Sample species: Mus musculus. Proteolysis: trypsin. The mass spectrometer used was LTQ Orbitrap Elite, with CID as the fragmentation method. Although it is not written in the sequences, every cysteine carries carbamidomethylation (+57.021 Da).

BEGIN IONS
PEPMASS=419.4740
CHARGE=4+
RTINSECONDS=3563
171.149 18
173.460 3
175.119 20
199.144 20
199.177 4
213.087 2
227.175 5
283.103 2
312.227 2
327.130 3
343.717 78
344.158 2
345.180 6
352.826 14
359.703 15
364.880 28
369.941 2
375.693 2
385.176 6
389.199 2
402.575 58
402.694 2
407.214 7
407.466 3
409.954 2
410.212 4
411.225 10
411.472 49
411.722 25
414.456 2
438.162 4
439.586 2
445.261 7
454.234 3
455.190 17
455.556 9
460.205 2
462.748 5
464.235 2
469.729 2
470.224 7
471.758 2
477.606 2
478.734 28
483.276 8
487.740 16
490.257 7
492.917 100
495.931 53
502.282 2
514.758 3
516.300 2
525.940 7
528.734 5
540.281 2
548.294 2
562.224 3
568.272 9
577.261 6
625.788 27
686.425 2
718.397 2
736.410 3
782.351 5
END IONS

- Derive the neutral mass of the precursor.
  Take the m/z, subtract 1.00728, multiply what remains by 4, and you get 1673.867 Da.

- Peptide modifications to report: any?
  No reportable modification.

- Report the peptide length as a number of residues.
  14 residues in total.

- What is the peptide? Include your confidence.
  VVIIPPHDDCTPRR, confident, 99%

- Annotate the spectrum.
  492.917 [y12+++] | 625.788 [y10++] | 199.144 [b2] | 175.119 [y1] | 171.149 [a2] | 352.826 [y8+++] | 525.940 [y13+++] | 385.176 [y9+++] | 345.180 [y5++] | 577.261 [y9++] | 528.734 [y8++] | 562.224 [internal-PPHDD] | 402.694 [y6++] | 312.227 [b3] | 369.941 [y12++++] | 460.205 [y7++]